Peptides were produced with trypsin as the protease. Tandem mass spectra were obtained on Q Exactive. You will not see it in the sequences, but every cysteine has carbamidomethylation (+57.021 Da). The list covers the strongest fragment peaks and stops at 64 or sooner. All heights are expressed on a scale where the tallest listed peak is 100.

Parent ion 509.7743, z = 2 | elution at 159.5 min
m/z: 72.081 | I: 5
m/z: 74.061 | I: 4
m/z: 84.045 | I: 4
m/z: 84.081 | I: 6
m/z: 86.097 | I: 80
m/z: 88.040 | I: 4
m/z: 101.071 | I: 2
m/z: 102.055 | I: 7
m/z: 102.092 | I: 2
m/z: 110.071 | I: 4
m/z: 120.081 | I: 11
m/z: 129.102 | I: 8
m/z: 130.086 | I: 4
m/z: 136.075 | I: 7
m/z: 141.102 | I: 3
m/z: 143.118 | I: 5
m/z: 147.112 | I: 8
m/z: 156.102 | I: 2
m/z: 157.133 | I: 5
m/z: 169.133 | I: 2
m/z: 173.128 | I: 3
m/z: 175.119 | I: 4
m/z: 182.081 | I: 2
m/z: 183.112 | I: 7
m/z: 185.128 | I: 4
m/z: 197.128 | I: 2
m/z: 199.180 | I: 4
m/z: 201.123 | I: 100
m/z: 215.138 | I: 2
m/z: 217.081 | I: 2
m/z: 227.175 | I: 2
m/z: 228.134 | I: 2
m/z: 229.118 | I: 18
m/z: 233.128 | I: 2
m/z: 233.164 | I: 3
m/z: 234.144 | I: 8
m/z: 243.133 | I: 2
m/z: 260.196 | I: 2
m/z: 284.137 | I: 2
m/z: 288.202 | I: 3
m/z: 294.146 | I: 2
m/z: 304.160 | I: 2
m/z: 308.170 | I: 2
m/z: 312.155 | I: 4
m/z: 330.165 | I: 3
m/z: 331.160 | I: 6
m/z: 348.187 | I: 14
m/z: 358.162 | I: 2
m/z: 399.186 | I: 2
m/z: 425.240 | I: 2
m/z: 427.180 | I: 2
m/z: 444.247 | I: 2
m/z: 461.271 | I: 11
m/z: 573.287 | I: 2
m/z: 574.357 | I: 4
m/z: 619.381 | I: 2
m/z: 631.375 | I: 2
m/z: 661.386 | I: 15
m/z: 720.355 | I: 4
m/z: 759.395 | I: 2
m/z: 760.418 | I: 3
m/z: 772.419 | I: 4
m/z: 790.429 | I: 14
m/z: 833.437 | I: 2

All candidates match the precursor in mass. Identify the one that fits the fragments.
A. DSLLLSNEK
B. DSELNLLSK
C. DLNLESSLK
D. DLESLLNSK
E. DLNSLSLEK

DLESLLNSK, listed as D. Matched fragment ions of the b and y series: 1 for A, 3 for B, 4 for C, 9 for D and 3 for E.

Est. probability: 99%
Peak identities: 147.112 is y1 | 234.144 is y2 | 348.187 is y3 | 461.271 is y4 | 574.357 is y5 | 661.386 is y6 | 790.429 is y7 | 229.118 is b2 | 358.162 is b3 | 129.102 is y1-18 | 130.086 is y1-17 | 331.160 is y3-17 | 444.247 is y4-17 | 772.419 is y7-18 | 427.180 is b4-18 | 88.040 is a1 | 201.123 is a2 | 330.165 is a3 | 199.180 is LL-28 internal | 215.138 is LE-28 internal | 217.081 is ES internal | 227.175 is LL internal | 228.134 is LN internal | 243.133 is LE internal | 84.045 is imm E-18 | 84.081 is imm K-17 | 86.097 is imm L/I | 102.055 is imm E